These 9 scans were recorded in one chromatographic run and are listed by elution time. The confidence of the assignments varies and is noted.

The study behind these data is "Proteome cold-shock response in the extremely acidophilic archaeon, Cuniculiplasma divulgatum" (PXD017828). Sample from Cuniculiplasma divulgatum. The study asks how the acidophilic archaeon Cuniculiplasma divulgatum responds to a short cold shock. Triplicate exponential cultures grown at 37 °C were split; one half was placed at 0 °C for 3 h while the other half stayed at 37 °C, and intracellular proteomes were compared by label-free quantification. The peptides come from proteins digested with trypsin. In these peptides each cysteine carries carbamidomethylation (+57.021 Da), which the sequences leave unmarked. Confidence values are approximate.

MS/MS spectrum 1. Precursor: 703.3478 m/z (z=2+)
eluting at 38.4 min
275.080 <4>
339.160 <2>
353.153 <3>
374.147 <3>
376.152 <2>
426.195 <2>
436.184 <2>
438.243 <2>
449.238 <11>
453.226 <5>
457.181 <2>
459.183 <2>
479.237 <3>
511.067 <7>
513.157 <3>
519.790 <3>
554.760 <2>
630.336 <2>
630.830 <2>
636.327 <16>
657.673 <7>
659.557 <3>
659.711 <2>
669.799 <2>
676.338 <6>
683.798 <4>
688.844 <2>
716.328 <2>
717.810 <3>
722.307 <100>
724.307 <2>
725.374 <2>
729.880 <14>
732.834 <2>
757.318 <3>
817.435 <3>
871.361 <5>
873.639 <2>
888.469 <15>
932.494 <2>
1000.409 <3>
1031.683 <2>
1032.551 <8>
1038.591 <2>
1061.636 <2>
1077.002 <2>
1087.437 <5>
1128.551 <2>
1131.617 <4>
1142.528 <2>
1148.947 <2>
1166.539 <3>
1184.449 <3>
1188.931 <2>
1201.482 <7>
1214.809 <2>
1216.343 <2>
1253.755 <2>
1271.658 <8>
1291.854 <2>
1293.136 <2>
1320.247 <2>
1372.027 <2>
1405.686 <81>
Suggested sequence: NCVTVGVGAGQTSR 60%
Peaks accounted for:
676.338	y(7)
1032.551	y(11)
1131.617	y(12) +V
275.080	b(2) +NC
374.147	b(3) +V
457.181	b(4)-H2O
1405.686	parent

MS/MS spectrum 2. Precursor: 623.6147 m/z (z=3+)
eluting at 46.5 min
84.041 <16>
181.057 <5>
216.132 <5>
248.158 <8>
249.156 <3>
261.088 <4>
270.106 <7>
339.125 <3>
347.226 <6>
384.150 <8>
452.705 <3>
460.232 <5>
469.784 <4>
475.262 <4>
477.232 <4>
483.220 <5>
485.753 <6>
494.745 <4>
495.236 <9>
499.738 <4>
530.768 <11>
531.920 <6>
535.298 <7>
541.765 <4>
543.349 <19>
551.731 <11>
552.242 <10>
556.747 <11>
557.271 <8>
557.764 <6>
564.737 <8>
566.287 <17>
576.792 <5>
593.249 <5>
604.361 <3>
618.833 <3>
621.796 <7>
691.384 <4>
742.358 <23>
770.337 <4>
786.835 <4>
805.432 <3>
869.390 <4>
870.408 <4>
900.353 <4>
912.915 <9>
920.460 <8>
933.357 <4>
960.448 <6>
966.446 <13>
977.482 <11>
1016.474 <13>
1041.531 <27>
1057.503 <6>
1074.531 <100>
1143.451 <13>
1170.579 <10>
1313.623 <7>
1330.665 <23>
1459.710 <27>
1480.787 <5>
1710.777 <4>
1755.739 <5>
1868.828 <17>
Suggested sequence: LSGGSHLSVMCEDGYTR 60%
Peaks accounted for:
900.353	y(7)
1755.739	y(16)
1868.828	parent

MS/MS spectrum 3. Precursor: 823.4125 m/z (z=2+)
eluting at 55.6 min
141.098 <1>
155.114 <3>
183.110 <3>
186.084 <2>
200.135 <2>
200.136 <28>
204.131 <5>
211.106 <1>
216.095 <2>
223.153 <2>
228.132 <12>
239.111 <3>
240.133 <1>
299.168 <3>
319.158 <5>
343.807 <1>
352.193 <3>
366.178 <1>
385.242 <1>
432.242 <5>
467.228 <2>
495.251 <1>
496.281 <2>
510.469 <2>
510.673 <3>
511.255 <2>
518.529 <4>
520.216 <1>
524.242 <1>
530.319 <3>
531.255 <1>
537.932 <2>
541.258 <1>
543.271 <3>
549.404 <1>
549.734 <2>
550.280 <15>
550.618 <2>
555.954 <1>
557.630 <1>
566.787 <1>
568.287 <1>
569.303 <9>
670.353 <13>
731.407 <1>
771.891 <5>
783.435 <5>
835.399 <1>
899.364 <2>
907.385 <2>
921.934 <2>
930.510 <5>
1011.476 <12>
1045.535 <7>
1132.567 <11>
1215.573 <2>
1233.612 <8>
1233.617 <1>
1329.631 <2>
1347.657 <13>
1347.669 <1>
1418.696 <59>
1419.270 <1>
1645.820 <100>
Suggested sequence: NLANTSDFITHIDGK 99%
Elemental formula: C71H112N20O25
Calculated monoisotopic mass: 1644.8107 Da
Intensity explained: 73%
Cleavages seen: 12 of 14
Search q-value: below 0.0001
Organism: Cuniculiplasma divulgatum
Peaks accounted for:
204.131	y(2) +GK
319.158	y(3) +D
432.242	y(4) +I
569.303	y(5) +H
670.353	y(6) +T
783.435	y(7) +I
930.510	y(8) +F
1045.535	y(9) +D
1132.567	y(10) +S
566.787	y(10)++
1233.612	y(11) +T
1347.657	y(12) +N
1418.696	y(13) +A
228.132	b(2) +NL
299.168	b(3) +A
1329.631	y(12)-H2O
211.106	b(2)-NH3
200.136	a(2)
1645.820	parent
366.178	internal HID
467.228	internal THID

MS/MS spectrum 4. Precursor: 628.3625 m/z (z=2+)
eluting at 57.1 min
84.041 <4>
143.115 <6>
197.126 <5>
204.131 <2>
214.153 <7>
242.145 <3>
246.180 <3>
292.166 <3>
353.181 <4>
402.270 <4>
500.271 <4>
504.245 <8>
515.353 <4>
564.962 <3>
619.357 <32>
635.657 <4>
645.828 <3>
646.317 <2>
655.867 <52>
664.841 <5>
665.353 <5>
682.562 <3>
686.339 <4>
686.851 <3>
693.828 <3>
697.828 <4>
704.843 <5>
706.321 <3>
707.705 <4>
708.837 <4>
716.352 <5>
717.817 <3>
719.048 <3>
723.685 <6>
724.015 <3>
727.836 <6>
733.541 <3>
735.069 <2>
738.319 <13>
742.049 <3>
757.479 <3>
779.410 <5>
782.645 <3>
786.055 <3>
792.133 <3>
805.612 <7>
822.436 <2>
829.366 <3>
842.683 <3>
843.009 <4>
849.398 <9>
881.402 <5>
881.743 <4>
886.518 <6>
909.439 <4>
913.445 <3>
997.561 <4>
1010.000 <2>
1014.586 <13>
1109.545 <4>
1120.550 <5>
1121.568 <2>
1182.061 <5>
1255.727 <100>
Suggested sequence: QIQEEILGVVK 99%
Elemental formula: C56H98N14O18
Calculated monoisotopic mass: 1254.7184 Da
Intensity explained: 40%
Cleavages seen: 6 of 10
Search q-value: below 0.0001
Organism: Cuniculiplasma divulgatum
Peaks accounted for:
246.180	y(2) +VK
402.270	y(4) +GV
515.353	y(5) +L
757.479	y(7) +EI
886.518	y(8) +E
1014.586	y(9) +Q
997.561	y(9)-NH3
353.181	b(3)-NH3
214.153	a(2)
619.357	parent-H2O++
1255.727	parent

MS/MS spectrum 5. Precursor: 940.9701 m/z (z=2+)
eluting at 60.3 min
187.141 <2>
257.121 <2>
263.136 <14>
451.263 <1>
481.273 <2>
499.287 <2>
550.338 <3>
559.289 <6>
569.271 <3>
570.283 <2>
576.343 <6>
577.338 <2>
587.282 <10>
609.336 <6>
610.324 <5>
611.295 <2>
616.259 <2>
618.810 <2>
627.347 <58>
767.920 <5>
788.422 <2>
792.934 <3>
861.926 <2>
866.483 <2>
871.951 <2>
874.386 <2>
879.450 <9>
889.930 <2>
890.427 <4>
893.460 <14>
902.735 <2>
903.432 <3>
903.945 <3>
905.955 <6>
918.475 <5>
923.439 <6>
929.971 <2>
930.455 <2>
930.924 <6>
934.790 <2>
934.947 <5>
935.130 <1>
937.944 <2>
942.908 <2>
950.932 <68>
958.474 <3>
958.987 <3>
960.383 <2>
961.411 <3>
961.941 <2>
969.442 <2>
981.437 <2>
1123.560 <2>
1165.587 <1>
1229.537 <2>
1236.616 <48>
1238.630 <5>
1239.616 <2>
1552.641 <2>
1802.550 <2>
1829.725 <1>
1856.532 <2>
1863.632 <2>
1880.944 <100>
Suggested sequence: FAAVQEIDGEDGVVIYR 60%
Peaks accounted for:
451.263	y(3) +IYR
550.338	y(4) +V
1880.944	parent

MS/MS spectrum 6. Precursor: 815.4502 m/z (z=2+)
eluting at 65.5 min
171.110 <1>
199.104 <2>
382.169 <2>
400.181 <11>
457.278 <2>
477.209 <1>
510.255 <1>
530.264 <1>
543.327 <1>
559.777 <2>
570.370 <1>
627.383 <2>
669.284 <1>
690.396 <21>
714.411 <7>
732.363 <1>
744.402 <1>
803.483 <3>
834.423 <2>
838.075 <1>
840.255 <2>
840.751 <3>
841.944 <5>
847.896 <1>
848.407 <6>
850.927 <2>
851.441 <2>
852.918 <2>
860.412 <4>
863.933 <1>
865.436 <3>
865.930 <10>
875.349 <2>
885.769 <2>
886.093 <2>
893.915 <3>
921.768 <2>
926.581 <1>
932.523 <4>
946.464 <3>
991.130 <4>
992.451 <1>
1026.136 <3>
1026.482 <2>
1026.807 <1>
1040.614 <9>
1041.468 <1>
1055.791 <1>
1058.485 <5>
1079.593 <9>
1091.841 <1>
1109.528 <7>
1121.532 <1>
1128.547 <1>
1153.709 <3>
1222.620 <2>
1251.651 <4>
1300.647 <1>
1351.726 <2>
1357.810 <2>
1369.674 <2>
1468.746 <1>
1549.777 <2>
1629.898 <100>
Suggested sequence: FNNTINLVSPEILR 90%
Elemental formula: C73H120N20O22
Calculated monoisotopic mass: 1628.8886 Da
Intensity explained: 42%
Cleavages seen: 5 of 13
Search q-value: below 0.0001
Organism: Cuniculiplasma divulgatum
Peaks accounted for:
627.383	y(5)
714.411	y(6) +S
926.581	y(8) +LV
1040.614	y(9) +N
1153.709	y(10) +I
477.209	b(4)
1629.898	parent

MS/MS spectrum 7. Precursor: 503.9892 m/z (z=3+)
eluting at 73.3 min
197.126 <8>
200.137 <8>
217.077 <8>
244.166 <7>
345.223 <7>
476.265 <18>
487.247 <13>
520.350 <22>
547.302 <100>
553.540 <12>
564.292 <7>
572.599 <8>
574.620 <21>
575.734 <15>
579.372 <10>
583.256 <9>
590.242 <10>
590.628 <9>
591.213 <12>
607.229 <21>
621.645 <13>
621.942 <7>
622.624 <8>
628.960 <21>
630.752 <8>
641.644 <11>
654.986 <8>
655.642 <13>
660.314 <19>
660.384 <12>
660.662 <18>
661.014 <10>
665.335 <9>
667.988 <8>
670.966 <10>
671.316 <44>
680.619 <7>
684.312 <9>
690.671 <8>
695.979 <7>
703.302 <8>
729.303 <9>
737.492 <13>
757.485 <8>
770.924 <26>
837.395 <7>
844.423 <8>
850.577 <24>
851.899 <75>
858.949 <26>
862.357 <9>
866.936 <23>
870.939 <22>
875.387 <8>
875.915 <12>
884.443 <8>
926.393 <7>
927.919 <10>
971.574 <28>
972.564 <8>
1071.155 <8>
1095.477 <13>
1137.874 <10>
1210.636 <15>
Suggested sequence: LIAKLPTIIAMIGR 90%
Elemental formula: C70H128N18O16S
Calculated monoisotopic mass: 1508.9476 Da
Intensity explained: 21%
Cleavages seen: 6 of 13
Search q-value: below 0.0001
Peaks accounted for:
345.223	y(3) +IGR
476.265	y(4) +M
547.302	y(5) +A
660.384	y(6) +I
971.574	y(9) +PTI
737.492	b(7)
850.577	b(8) +I

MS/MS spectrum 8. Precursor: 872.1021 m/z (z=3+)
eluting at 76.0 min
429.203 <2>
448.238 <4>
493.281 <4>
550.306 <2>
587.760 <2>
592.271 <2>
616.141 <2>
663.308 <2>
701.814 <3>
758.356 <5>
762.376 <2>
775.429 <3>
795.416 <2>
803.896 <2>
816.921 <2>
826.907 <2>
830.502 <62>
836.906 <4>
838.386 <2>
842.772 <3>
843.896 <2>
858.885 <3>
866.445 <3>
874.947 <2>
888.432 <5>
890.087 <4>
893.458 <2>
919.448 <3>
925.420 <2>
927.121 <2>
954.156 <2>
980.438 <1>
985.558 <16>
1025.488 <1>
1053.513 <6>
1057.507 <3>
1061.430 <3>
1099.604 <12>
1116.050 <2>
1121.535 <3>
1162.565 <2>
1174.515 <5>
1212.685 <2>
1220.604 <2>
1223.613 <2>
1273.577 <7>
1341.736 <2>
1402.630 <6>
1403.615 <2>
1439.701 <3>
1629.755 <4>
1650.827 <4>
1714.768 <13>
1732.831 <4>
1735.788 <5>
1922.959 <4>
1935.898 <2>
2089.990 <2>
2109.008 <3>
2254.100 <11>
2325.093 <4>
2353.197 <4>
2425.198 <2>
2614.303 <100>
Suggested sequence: IWVEEDCELVEINPLVITEEGK 90%
Elemental formula: C116H184N26O40S
Calculated monoisotopic mass: 2613.2884 Da
Intensity explained: 45%
Cleavages seen: 7 of 21
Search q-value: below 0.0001
Organism: Cuniculiplasma divulgatum
Peaks accounted for:
775.429	y(7)
985.558	y(9) +PL
493.281	y(9)++
1099.604	y(10) +N
550.306	y(10)++
1212.685	y(11) +I
1341.736	y(12) +E
1061.430	b(8)
1174.515	b(9) +L
1273.577	b(10) +V
1402.630	b(11) +E
1629.755	b(13) +IN
866.445	parent-NH3+++
2614.303	parent

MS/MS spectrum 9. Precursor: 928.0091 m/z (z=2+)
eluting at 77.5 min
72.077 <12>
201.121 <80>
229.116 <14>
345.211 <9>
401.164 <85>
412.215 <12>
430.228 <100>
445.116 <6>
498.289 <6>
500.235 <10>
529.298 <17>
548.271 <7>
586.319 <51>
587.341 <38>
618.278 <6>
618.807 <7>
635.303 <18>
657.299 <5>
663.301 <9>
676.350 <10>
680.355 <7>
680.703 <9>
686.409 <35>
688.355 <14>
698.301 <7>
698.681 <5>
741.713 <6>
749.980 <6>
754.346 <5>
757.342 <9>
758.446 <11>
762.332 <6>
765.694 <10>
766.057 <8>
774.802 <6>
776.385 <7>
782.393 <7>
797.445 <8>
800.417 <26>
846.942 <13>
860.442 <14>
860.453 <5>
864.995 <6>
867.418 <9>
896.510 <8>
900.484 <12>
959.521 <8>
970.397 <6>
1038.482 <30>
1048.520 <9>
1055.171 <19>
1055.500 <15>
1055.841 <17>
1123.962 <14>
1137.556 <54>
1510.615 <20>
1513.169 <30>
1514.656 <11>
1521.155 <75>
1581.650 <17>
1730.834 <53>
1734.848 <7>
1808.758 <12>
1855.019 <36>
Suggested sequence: ALGEDLVVVVATDLNAQK 60%
Peaks accounted for:
688.355	y(6)
860.442	y(8) +AT
959.521	y(9) +V
797.445	b(8)
896.510	b(9) +V
680.355	b(7)-H2O
1855.019	parent